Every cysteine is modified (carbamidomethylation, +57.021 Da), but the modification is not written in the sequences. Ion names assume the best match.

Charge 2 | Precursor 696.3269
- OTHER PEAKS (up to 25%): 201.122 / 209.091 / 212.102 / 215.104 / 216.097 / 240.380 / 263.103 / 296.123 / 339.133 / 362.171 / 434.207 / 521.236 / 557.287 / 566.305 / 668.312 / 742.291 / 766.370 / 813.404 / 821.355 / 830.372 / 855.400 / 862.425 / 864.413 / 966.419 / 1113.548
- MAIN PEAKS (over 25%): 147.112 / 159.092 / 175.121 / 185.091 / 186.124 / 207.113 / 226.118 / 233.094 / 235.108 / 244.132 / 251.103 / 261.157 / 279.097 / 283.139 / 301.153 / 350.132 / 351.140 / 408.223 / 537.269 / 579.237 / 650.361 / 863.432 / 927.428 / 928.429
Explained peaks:
261.157  y2
186.124  internal-GK
928.429  y7
147.112  y1
408.223  y3
279.097  b2
537.269  y4
579.237  b5
244.132  y2-NH3
251.103  a2
650.361  y5
855.400  b7
557.287  y9^2
966.419  b8-H2O
1113.548  y9
742.291  b6
813.404  y6
Sequence: YDGKDYIEFNK (very strong, 99%)
Calculated mass: 1390.6405 Da
Precursor mass error: -0.9 ppm
Bond coverage: 8 of 10
Source protein: Zinc-alpha-2-glycoprotein (AZGP1, P25311)
Order not shown by the fragments: Y1-D2, G3-K4

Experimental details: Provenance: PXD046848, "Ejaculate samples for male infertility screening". Organism: Homo sapiens. The peptides result from digestion with trypsin. Tandem mass spectra were obtained on Q Exactive HF.